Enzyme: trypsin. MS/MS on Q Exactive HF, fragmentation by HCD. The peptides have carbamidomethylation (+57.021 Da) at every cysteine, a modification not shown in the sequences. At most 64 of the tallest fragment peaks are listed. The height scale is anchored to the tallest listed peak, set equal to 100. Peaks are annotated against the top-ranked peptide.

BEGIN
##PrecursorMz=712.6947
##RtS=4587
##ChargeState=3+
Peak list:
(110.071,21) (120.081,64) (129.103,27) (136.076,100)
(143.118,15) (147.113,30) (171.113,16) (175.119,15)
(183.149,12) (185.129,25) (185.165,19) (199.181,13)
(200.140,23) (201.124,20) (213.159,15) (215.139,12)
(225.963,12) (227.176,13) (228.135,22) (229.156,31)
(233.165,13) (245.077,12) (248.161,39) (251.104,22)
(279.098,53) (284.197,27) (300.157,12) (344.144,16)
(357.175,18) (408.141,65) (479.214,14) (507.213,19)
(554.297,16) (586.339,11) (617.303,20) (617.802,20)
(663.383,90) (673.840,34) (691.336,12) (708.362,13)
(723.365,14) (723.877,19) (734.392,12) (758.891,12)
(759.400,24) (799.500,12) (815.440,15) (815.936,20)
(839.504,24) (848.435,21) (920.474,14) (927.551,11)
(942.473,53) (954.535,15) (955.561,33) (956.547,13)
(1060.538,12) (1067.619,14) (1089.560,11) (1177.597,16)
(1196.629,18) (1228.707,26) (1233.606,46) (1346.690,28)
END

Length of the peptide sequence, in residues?
Length: 19 residues.

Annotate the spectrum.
[(147.113, "y1+"), (248.161, "y2+"), (708.362, "y6+"), (942.473, "y8+"), (1089.560, "y9+"), (1233.606, "y11+"), (617.303, "y11++"), (1346.690, "y12+"), (673.840, "y12++"), (723.365, "y13++"), (758.891, "y14++"), (815.440, "y15++"), (279.098, "b2+"), (408.141, "b3+"), (507.213, "b4+"), (691.336, "b6+"), (129.103, "y1-H2O+"), (920.474, "y17-H2O++"), (251.104, "a2+"), (479.214, "a4+"), (143.118, "internal-AV-CO"), (171.113, "internal-AV"), (185.129, "internal-IA"), (185.165, "internal-VI-CO"), (213.159, "internal-VI"), (215.139, "internal-LT"), (245.077, "internal-DE"), (284.197, "internal-VIA"), (344.144, "internal-DEV"), (110.071, "immonium H"), (120.081, "immonium F"), (136.076, "immonium Y"), (617.802, "y11++ M+1"), (815.936, "y15++ M+1")]

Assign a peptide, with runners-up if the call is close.
YDEVIAVLGSFPHLTMDTK 99%

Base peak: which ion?
Ion immonium Y is the peak at m/z 136.076: the immonium ion of tyrosine.

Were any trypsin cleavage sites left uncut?
No missed cleavages.

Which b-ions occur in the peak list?
b2, b3, b4 and b6.